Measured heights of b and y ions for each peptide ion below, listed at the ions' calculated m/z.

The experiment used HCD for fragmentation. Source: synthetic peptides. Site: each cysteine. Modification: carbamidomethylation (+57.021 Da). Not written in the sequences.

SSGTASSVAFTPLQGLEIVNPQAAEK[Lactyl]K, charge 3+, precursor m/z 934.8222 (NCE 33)
147.113 ... 16 "y1"; 175.071 ... 4 "b2"; 333.140 ... 4 "b4"; 347.229 ... 21 "y2"; 404.178 ... 8 "b5"; 422.232 ... 15 "y7++"; 476.271 ... 14 "y3"; 479.254 ... 5 "y8++"
491.210 ... 5 "b6"; 547.309 ... 21 "y4"; 618.346 ... 22 "y5"; 677.310 ... 3 "b8"; 746.404 ... 6 "y6"; 748.347 ... 7 "b9"; 843.457 ... 100 "y7"; 895.416 ... 8 "b10"
904.002 ... 6 "y16++"; 957.500 ... 64 "y8"; 996.463 ... 13 "b11"; 1056.568 ... 49 "y9"; 1169.652 ... 21 "y10"; 1206.600 ... 4 "b13"; 1298.695 ... 29 "y11"; 1391.680 ... 7 "b15"
1468.801 ... 11 "y13"

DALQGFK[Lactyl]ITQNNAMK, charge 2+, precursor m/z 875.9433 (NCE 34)
147.113 ... 18 "y1"; 187.071 ... 65 "b2"; 278.153 ... 17 "y2"; 300.155 ... 42 "b3"; 349.190 ... 14 "y3"; 428.214 ... 5 "b4"; 463.233 ... 19 "y4"; 485.235 ... 12 "b5"
577.276 ... 39 "y5"; 632.304 ... 5 "b6"; 705.335 ... 26 "y6"; 806.383 ... 100 "y7"; 832.420 ... 6 "b7"; 919.467 ... 65 "y8"; 1119.583 ... 52 "y9"; 1266.651 ... 20 "y10"
1323.673 ... 68 "y11"; 1451.731 ... 8 "y12"

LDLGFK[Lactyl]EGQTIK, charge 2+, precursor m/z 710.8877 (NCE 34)
147.113 ... 32 "y1"; 229.118 ... 68 "b2"; 260.197 ... 13 "y2"; 342.202 ... 6 "b3"; 361.245 ... 15 "y3"; 399.224 ... 4 "b4"; 438.245 ... 9 "y7++"; 489.303 ... 3 "y4"
511.779 ... 16 "y8++"; 540.290 ... 3 "y9++"; 546.325 ... 52 "y5"; 596.832 ... 5 "y10++"; 675.367 ... 65 "y6"; 875.483 ... 73 "y7"; 1022.552 ... 34 "y8"; 1079.573 ... 100 "y9"
1192.657 ... 19 "y10"; 1307.684 ... 11 "y11"

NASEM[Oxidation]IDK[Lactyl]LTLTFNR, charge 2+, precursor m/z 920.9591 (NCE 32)
175.119 ... 100 "y1"; 186.087 ... 56 "b2"; 273.119 ... 42 "b3"; 289.162 ... 33 "y2"; 402.162 ... 11 "b4"; 436.230 ... 46 "y3"; 489.216 ... 9 "b8++"; 537.278 ... 75 "y4"
549.197 ... 12 "b5"; 596.282 ... 21 "b10++"; 650.362 ... 33 "y5"; 662.281 ... 7 "b6"; 703.348 ... 3 "b12++"; 720.382 ... 2 "y11++"; 751.410 ... 49 "y6"; 828.419 ... 11 "y13++"
864.494 ... 64 "y7"; 977.424 ... 18 "b8"; 1064.610 ... 50 "y8"; 1090.509 ... 17 "b9"; 1179.637 ... 45 "y9"; 1191.556 ... 2 "b10"; 1292.721 ... 24 "y10"; 1304.640 ... 7 "b11"
1726.868 ... 4 "y14"

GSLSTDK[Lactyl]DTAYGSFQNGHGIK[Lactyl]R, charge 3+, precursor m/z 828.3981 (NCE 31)
145.061 ... 7 "b2"; 175.119 ... 100 "y1"; 258.145 ... 41 "b3"; 273.174 ... 4 "y4++"; 345.177 ... 24 "b4"; 375.235 ... 14 "y2"; 381.187 ... 9 "b7++"; 488.319 ... 2 "y3"
545.341 ... 20 "y4"; 561.251 ... 14 "b6"; 564.799 ... 9 "y9++"; 608.315 ... 17 "y10++"; 634.786 ... 5 "b12++"; 636.826 ... 29 "y11++"; 718.357 ... 21 "y12++"; 753.876 ... 26 "y13++"
761.368 ... 1 "b7"; 804.400 ... 7 "y14++"; 861.913 ... 23 "y15++"; 901.397 ... 1 "b17++"; 961.971 ... 15 "y16++"; 981.522 ... 9 "y8"; 1019.485 ... 11 "y17++"; 1070.009 ... 21 "y18++"
1113.525 ... 27 "y19++"; 1128.591 ... 9 "y9"; 1170.067 ... 8 "y20++"; 1213.583 ... 2 "y21++"; 1215.623 ... 4 "y10"; 1272.644 ... 26 "y11"; 1435.708 ... 17 "y12"

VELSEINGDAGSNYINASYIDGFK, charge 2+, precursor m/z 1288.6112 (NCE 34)
147.113 ... 55 "y1"; 229.118 ... 100 "b2"; 342.202 ... 49 "b3"; 351.203 ... 69 "y3"; 466.230 ... 62 "y4"; 558.277 ... 35 "b5"; 579.314 ... 47 "y5"; 742.377 ... 54 "y6"
829.409 ... 78 "y7"; 900.446 ... 44 "y8"; 1014.489 ... 64 "y9"; 1127.573 ... 67 "y10"; 1619.770 ... 59 "y15"

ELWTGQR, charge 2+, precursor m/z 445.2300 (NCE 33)
175.119 ... 29 "y1"; 243.134 ... 5 "b2"; 303.178 ... 5 "y2"; 324.167 ... 1 "y5++"; 360.199 ... 59 "y3"; 461.247 ... 100 "y4"; 647.326 ... 90 "y5"; 760.410 ... 4 "y6"

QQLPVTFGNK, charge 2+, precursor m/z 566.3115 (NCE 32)
147.113 ... 21 "y1"; 257.124 ... 5 "b2"; 261.156 ... 4 "y2"; 283.650 ... 1 "y5++"; 318.177 ... 6 "y3"; 370.208 ... 3 "b3"; 381.711 ... 7 "y7++"; 465.246 ... 5 "y4"
467.261 ... 1 "b4"; 566.293 ... 100 "y5"; 665.362 ... 4 "y6"; 667.377 ... 1 "b6"; 762.414 ... 23 "y7"; 871.467 ... 1 "b8"; 875.499 ... 4 "y8"; 985.510 ... 1 "b9"

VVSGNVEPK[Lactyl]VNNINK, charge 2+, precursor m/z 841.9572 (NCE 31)
147.113 ... 10 "y1"; 199.144 ... 27 "b2"; 261.156 ... 14 "y2"; 286.176 ... 5 "b3"; 343.198 ... 3 "b4"; 374.240 ... 1 "y3"; 451.259 ... 2 "y7++"; 457.241 ... 16 "b5"
488.283 ... 5 "y4"; 499.785 ... 3 "y8++"; 556.309 ... 7 "b6"; 564.306 ... 4 "y9++"; 602.326 ... 26 "y5"; 655.341 ... 1 "b12++"; 685.352 ... 5 "b7"; 699.373 ... 1 "y12++"
701.394 ... 8 "y6"; 742.889 ... 1 "y13++"; 901.510 ... 2 "y7"; 982.520 ... 4 "b9"; 998.563 ... 100 "y8"; 1081.589 ... 1 "b10"; 1127.605 ... 40 "y9"; 1226.674 ... 6 "y10"
1309.675 ... 1 "b12"; 1340.717 ... 4 "y11"; 1397.738 ... 4 "y12"; 1484.770 ... 16 "y13"

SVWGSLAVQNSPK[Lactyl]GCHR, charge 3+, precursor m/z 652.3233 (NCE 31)
175.119 ... 54 "y1"; 187.108 ... 100 "b2"; 236.608 ... 1 "y3++"; 265.119 ... 4 "y4++"; 312.178 ... 41 "y2"; 373.187 ... 12 "b3"; 430.208 ... 10 "b4"; 517.241 ... 4 "b5"
630.325 ... 1 "b6"; 791.891 ... 42 "y14++"; 800.430 ... 4 "b8"; 890.925 ... 6 "b16++"